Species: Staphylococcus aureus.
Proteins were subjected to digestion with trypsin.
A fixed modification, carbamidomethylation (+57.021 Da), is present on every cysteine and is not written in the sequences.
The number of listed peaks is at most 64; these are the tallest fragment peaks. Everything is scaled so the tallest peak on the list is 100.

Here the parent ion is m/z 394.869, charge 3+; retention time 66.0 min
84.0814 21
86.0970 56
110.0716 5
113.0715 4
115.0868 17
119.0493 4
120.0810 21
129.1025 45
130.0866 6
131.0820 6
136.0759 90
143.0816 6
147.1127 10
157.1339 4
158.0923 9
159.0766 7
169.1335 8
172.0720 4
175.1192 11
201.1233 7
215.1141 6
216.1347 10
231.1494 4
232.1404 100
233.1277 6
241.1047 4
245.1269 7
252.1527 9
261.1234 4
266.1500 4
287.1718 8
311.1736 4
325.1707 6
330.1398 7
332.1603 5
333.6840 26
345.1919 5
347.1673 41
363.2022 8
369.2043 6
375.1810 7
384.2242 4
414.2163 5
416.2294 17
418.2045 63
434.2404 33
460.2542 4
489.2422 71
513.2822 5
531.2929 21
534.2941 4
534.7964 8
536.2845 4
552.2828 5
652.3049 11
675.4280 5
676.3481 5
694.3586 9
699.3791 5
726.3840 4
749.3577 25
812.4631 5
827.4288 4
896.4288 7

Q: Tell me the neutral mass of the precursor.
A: The m/z less the proton mass (1.00728), all multiplied by 3, is 1181.585 Da.

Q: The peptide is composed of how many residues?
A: 11 residues long.

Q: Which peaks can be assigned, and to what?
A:
175.1192 y1
232.1404 y2
347.1673 y3
418.2045 y4
489.2422 y5
245.1269 y5++
652.3049 y6
749.3577 y7
375.1810 y7++
896.4288 y8
159.0766 b2
287.1718 b3
434.2404 b4
531.2929 b5
266.1500 b5++
694.3586 b6
158.0923 y1-NH3
215.1141 y2-NH3
330.1398 y3-NH3
416.2294 b4-H2O
513.2822 b5-H2O
676.3481 b6-H2O
131.0820 a2
115.0868 AA-CO internal
143.0816 AA internal
216.1347 SK internal
233.1277 PY-CO internal
261.1234 PY internal
332.1603 PYA internal
345.1919 SKF-H2O internal
363.2022 SKF internal
460.2542 SKFP internal
536.2845 KFPY internal
84.0814 K-NH3 immonium
120.0810 F immonium
136.0759 Y immonium

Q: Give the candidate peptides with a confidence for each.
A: ASKFPYAAN(deam)GR (99%)

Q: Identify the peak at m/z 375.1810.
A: mz=375.1810; ion=y7++; description=the last 7 residues (PYAANGR), charge 2+

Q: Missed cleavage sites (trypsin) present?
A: The enzyme failed to cut after K3, giving a count of 1.